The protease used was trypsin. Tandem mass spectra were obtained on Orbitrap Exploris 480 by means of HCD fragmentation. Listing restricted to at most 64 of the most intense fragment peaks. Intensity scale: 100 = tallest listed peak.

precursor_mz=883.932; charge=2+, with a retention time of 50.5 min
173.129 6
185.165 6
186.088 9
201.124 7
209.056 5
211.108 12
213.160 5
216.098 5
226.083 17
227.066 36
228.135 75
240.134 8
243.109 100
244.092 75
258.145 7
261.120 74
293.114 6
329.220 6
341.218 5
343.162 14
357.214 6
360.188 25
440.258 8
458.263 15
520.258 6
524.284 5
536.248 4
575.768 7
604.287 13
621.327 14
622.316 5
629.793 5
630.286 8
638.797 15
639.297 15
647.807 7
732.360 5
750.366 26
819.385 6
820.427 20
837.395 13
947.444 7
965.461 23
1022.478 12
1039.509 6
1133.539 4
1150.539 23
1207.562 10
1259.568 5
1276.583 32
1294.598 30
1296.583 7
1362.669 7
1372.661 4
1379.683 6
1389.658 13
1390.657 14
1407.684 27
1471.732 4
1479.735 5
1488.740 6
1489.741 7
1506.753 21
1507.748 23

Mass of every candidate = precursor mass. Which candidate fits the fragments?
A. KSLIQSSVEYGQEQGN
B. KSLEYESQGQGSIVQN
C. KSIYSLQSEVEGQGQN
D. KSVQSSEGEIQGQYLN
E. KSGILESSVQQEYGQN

B; KSLEYESQGQGSIVQN. Matches (b and y ions) = 1 for A, 17 for B, 3 for C, 1 for D and 2 for E.

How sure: 0.99
Peak labels: y2+ 261.12; y3+ 360.19; b3+ 329.22; b4+ 458.26; b5+ 621.33; b6+ 750.37; b7+ 837.40; b8+ 965.46; b9+ 1022.48; b10+ 1150.54; b10++ 575.77; b11+ 1207.56; b11++ 604.29; b12+ 1294.60; b12++ 647.81; b13+ 1407.68; b14+ 1506.75; y2-H2O+ 243.11; y2-NH3+ 244.09; y3-NH3+ 343.16; b4-H2O+ 440.26; b6-H2O+ 732.36; b7-H2O+ 819.39; b8-H2O+ 947.44; b12-H2O+ 1276.58; b12-H2O++ 638.80; b12-NH3++ 639.30; b13-H2O+ 1389.66; b13-NH3+ 1390.66; b14-H2O+ 1488.74; b14-NH3+ 1489.74; a13+ 1379.68; int. SL-CO 173.13; int. IV-CO 185.17; int. QG 186.09; int. SL 201.12; int. IV 213.16; int. SQ 216.10; int. VQ 228.14; int. GSI-H2O 240.13; int. GSI 258.15; int. EY 293.11; int. IVQ 341.22; int. GSIV 357.21; b14+ 13C 1507.75